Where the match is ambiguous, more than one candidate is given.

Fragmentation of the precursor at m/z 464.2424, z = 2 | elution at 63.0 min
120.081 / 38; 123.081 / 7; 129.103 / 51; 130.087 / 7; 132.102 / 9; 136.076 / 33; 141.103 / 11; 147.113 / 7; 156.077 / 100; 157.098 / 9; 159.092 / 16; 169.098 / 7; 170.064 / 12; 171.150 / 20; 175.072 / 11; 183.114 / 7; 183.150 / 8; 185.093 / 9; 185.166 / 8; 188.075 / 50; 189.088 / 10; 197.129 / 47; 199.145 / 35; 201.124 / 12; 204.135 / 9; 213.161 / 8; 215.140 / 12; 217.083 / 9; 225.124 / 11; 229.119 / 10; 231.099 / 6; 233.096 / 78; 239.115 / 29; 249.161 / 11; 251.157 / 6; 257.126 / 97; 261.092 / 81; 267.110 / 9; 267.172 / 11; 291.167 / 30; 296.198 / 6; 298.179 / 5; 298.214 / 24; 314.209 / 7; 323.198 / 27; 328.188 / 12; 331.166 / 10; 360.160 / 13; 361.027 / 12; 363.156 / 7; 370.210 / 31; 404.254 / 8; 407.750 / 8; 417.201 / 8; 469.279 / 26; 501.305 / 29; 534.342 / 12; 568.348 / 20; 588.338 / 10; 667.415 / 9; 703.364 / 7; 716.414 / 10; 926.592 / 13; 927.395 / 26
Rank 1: (-17.03)-QIDSPLSGK
Estimated probability: 0.90
Modifications: cyclisation to pyroglutamate on the N-terminus; Protein match: Vascular cell adhesion protein 1 (VCAM1, P19320); Protein positions: 350-358; Taxon: Homo sapiens; Neutral mass: 926.470 Da; Order not fixed by the main ion series: Q1-I2
Fragment ions: y1 = 147.113 | y2 = 204.135 | y3 = 291.167 | y4 = 404.254 | y5 = 501.305 | y5 2+ = 251.157 | y6 = 588.338 | y7 = 703.364 | b2 = 225.124 | y1-H2O = 129.103 | y1-NH3 = 130.087 | a2 = 197.129
Likely also present: MEVVVITH (2+), giving y1 = 156.077 | y2 = 257.126 | b2 = 261.092 | b3 = 360.160 | y3 = 370.210 | y4 = 469.279 | y5 = 568.348 | y6 = 667.415

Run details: The biological material was derived from Homo sapiens. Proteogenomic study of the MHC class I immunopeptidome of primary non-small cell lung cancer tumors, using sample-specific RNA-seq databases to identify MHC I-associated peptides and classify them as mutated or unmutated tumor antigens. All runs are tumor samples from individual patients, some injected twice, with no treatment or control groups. Conditions of this sample: material: lung tumor tissue; clinical group: non-small cell lung carcinoma; extract: MHC class I immunoprecipitation (W6/32), eluted peptides. Undigested sample; no protease applied. The peptides were measured on orbitrap.